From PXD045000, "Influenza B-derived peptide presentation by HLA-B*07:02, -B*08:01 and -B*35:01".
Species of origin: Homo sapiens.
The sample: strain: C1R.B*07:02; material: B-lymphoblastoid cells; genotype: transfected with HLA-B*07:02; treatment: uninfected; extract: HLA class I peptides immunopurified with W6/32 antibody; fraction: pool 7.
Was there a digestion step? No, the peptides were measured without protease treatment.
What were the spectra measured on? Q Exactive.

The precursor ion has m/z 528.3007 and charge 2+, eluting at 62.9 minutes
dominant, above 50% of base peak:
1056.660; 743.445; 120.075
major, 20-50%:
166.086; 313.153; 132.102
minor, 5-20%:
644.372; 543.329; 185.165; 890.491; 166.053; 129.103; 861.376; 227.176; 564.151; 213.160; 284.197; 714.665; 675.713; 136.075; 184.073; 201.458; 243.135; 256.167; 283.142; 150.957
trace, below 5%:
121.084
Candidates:
1) FPKAVTVFF (99%)
Calculated monoisotopic mass: 1054.5852 Da
Bond coverage: 4 of 8
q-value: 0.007
Organism: Homo sapiens
Observed mass: 1054.587 Da
Order taken from the database: F1-V5
Explained peaks:
* 166.09 = y1
* 313.15 = y2
* 543.33 = b5
* 644.37 = b6
* 743.45 = b7